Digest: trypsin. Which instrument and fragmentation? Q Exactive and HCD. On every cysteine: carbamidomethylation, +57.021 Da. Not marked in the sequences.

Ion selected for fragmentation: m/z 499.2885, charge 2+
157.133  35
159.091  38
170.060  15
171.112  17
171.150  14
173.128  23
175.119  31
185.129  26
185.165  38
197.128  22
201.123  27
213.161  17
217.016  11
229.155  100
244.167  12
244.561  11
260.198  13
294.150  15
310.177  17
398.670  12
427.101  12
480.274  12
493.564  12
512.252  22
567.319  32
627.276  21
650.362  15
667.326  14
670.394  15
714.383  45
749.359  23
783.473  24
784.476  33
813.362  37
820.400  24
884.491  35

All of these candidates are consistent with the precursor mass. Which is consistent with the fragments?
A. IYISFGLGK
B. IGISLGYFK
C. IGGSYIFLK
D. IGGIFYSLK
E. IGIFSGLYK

IGIFSGLYK, labeled E.

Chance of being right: 99%
Fragment annotation:
y2 310.177
y4 480.274
y5 567.319
y6 714.383
y8 884.491
b2 171.112
b7-18 670.394